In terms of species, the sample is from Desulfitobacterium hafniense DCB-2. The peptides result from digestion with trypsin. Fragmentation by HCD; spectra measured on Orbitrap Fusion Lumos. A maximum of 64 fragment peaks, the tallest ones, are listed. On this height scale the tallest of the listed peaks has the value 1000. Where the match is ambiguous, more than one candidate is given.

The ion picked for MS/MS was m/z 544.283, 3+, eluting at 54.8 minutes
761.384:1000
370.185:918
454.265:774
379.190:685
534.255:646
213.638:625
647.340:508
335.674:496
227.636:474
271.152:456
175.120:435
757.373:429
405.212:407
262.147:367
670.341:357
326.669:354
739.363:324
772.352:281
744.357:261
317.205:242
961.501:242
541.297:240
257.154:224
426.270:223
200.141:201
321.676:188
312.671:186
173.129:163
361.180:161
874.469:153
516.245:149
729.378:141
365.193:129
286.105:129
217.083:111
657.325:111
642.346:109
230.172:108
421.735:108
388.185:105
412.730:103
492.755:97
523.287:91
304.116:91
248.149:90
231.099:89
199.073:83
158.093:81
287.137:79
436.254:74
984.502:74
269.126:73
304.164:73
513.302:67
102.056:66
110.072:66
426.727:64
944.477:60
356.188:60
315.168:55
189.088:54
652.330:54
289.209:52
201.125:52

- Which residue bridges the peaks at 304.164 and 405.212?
  The difference is 101.048, which corresponds to threonine (T), residue mass 101.048.

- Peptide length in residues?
  12 residues.

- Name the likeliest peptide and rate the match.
  (+229.16)-SHSESINIETER
Probability: 0.99

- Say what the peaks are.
  175.120 y(1), 304.164 y(2), 405.212 y(3), 534.255 y(4), 647.340 y(5), 761.384 y(6), 874.469 y(7), 961.501 y(8), 317.205 b(1), 454.265 b(2), 227.636 b(2) 2+, 541.297 b(3), 271.152 b(3) 2+, 670.341 b(4), 335.674 b(4) 2+, 757.373 b(5), 379.190 b(5) 2+, 984.502 b(7), 492.755 b(7) 2+, 158.093 y(1)-NH3, 287.137 y(2)-NH3, 388.185 y(3)-NH3, 516.245 y(4)-H2O, 315.168 y(5)-H2O 2+, 744.357 y(6)-NH3, 944.477 y(8)-NH3, 436.254 b(2)-H2O, 523.287 b(3)-H2O, 262.147 b(3)-H2O 2+, 652.330 b(4)-H2O, 326.669 b(4)-H2O 2+, 739.363 b(5)-H2O, 370.185 b(5)-H2O 2+, 426.727 b(6)-H2O 2+, 289.209 a(1), 426.270 a(2), 513.302 a(3), 642.346 a(4), 729.378 a(5), 173.129 internal SI-CO, 189.088 internal SE-CO, 199.073 internal SE-H2O, 201.125 internal SI, 217.083 internal SE, 231.099 internal ET, 286.105 internal SES-H2O, 304.116 internal SES, 102.056 immonium E, 110.072 immonium H, 230.172 whole tag